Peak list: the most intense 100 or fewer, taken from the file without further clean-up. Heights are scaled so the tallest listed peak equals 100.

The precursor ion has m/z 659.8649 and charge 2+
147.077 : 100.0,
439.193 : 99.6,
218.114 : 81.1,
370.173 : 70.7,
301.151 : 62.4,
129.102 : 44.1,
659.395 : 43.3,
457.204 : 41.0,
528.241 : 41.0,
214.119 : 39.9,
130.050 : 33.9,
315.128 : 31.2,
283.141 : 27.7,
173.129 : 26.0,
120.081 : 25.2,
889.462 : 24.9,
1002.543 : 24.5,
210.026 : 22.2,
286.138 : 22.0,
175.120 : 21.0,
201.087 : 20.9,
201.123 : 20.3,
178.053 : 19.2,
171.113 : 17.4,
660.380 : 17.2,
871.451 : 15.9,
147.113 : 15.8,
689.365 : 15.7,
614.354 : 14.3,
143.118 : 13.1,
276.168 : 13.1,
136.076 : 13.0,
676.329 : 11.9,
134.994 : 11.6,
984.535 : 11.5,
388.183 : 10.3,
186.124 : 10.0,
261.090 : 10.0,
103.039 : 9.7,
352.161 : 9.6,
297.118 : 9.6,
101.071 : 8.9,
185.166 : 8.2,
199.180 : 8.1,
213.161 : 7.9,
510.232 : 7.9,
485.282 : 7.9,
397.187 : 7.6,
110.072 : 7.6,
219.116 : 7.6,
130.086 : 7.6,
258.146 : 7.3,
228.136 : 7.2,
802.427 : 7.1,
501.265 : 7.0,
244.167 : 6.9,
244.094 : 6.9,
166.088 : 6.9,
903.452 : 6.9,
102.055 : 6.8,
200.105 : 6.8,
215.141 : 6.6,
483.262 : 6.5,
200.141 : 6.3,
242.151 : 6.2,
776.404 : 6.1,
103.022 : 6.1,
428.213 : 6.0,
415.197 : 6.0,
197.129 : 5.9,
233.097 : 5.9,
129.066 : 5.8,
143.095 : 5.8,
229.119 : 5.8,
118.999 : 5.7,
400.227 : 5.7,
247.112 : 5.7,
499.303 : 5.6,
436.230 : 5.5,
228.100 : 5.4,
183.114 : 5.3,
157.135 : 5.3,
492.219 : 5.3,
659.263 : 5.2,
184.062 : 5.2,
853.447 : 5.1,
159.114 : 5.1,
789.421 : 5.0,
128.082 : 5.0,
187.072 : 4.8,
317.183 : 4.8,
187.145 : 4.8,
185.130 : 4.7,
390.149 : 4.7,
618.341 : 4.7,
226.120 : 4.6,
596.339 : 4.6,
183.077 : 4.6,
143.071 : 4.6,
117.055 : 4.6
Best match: SLGDKISSTIVAQ
Est. probability: 99%
Modified residues: none; Formula: C56H99N15O21; Theoretical neutral mass: 1317.7140 Da; Mass error: +0.9 ppm; Share of listed intensity explained: 35%; Bonds covered: 9 of 12; Observed mass: 1317.715 Da; Cleavage: one end was not made by the enzyme
Explained peaks: 101.071 Q immonium | 129.066 y1-H2O | 130.050 y1-NH3 | 147.077 y1 | 173.129 a2 | 183.114 b2-H2O | 200.105 y2-H2O | 201.087 y2-NH3 | 201.123 b2 | 218.114 y2 | 219.116 y2 iso1 | 258.146 b3 | 286.138 LGD internal | 301.151 GDK internal | 317.183 y3 | 436.230 b9-H2O(2+) | 483.262 b5-H2O | 501.265 b5 | 596.339 b6-H2O | 614.354 b6 | 618.341 y6 | 871.451 b9-H2O | 889.462 b9 | 984.535 b10-H2O | 1002.543 b10

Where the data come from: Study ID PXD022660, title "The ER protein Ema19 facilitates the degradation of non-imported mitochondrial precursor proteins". Species in the dataset: Chlamydomonas reinhardtii and Saccharomyces cerevisiae. The sample: material: cell lysate; medium: full medium with 2% glucose; extract: GFP-Trap co-immunoprecipitation, on-bead tryptic digest. Protease: trypsin. The measurements were made on Q Exactive HF. Where isotope peaks gave a fragment's charge, it was converted to its singly charged m/z.